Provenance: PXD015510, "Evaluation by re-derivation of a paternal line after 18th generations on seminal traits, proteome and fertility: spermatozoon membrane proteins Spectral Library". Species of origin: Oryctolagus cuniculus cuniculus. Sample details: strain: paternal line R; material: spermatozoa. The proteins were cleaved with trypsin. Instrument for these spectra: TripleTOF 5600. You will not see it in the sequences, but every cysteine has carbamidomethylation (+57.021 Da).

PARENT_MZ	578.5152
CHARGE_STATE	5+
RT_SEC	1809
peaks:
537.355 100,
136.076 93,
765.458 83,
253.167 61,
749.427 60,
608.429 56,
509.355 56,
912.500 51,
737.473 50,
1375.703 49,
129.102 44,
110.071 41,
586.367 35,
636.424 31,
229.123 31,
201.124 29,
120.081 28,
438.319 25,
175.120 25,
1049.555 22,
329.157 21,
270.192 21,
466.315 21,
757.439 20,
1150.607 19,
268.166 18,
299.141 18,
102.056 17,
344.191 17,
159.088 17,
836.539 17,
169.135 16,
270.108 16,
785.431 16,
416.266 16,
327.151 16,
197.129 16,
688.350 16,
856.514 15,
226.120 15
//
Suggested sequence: LRPVAVEVYGTEAKPQTHYYAVAVAR (99%)
Mods: none
Elemental formula: C132H206N36O37
From protein: Lactotransferrin (LTF, G1TFW8)
Location: 93-118
Taxon: Oryctolagus cuniculus
Observed mass: 2887.540 Da
Order taken from the database: L1-R2, P3-V4, V8-K14, P15-Q16, A21-V22, A23-A25
Assigned peaks: b5 at 537.355; imm(Y) at 136.076; b7 at 765.458; b2-NH3 at 253.167; y7 at 749.427; a6 at 608.429; a5 at 509.355; y8 at 912.500; a7 at 737.473; y12 at 1375.703; imm(H) at 110.071; y6 at 586.367; b6 at 636.424; a4 at 438.319; y1 at 175.120; y9 at 1049.555; b2 at 270.192; b4 at 466.315; y10 at 1150.607; int(PVA) at 268.166; imm(E) at 102.056; int(PV-CO) at 169.135; y4 at 416.266; int(PV) at 197.129; y12²⁺ at 688.350; int(PQ) at 226.120